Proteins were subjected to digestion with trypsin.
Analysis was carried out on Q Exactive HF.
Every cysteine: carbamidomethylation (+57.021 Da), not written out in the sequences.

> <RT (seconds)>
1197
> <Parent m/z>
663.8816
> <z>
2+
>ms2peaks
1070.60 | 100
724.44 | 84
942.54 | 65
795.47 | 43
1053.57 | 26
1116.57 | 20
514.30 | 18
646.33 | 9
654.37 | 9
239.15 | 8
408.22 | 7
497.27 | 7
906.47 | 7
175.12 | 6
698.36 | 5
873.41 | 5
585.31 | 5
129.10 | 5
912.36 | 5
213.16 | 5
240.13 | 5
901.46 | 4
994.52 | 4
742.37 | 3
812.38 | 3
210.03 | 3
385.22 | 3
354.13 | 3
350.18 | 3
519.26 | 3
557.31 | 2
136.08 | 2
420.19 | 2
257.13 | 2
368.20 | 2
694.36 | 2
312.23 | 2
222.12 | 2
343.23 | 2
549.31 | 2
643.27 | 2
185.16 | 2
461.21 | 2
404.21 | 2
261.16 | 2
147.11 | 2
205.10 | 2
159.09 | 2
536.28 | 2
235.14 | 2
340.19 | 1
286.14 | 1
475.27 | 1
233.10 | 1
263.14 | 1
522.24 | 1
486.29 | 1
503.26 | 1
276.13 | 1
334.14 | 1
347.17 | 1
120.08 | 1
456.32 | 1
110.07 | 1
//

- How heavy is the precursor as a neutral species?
  (m/z − 1.00728) × 2 = 1325.749 Da.

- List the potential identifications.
  #1 QKQFAPIPIER: 99%

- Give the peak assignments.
  imm(F) (120.08); y1 (175.12); b2-H2O (239.15); b2-NH3 (240.13); int. QF (276.13); int. PIE (340.19); int. QFA (347.17); b3-NH3 (368.20); b3 (385.22); int. KQFA (475.27); y4-NH3 (497.27); y4 (514.30); b5-H2O (585.31); y6 (724.44); y7 (795.47); y8 (942.54); y9-NH3 (1053.57); y9 (1070.60)